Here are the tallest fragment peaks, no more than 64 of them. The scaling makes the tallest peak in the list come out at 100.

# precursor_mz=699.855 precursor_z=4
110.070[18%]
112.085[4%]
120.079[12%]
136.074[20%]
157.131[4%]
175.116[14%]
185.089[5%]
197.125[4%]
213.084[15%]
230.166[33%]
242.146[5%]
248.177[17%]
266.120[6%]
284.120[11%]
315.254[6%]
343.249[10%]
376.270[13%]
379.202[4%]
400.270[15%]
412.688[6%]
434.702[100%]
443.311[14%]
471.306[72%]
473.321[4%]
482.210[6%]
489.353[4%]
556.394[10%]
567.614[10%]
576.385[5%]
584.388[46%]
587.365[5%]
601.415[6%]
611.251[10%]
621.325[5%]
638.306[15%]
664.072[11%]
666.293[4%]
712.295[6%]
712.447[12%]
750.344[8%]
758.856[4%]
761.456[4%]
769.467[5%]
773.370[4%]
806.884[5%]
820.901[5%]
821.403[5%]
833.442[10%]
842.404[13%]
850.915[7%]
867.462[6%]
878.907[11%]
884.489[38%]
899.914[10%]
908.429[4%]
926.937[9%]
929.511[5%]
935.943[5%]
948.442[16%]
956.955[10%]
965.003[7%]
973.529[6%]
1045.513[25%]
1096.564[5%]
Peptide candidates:
  [TMT6plex]-LGALQGDPDALTLYRDTREC[Carbamidomethyl]FR [very strong]
Modified residues: a TMT 6/10/11-plex tag on the N-terminus and carbamidomethylation on C20
Elemental formula: C118[13C]4H195N34[15N]O38S
Monoisotopic mass: 2795.4228 Da
Backbone bonds with an ion: 14 of 21
Source protein: Vacuolar protein sorting-associated protein 18 homolog (Vps18, Q8R307)
Protein positions: 503-524
Taxon: Mus musculus
Neutral mass: 2795.391 Da
Residues the ladder does not order: A10-L11, T12-D16, T17-R18, C20-F21
Explained peaks: {"y6^2": 434.702, "b3": 471.306, "b4": 584.388, "b7": 884.489, "tag ion": 230.166, "immonium Y": 136.074, "y15-NH3^2": 948.442, "b2": 400.270, "int DP": 213.084, "y15^3": 638.306, "a3": 443.311, "y1": 175.116, "y13-NH3^2": 842.404, "b5": 712.447, "immonium F": 120.079, "int PDA": 284.120, "y4": 611.251, "y15^2": 956.955, "y14-NH3^2": 899.914, "y13^3": 567.614, "b1": 343.249, "a4": 556.394, "y11-NH3^2": 750.344, "b16^2": 965.003, "y13^2": 850.915, "b7-NH3": 867.462, "a1": 315.254, "y3": 482.210, "y12-NH3^2": 806.884, "int DP-CO": 185.089, "b9": 1096.564, "b6": 769.467, "int LQ": 242.146, "y11^2": 758.856, "immonium R-NH3": 112.085, "y14^2": 908.429}

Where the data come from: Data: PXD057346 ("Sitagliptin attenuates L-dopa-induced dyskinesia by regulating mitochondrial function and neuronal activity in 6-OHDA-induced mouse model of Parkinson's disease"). Species of origin: Mus musculus. Sample details: run type: fraction series; material: striatum; mixed conditions: vehicle + L-dopa and sitagliptin + L-dopa; fraction: fraction 07. enzyme=trypsin. How were the spectra acquired? On Orbitrap Exploris 240, using HCD.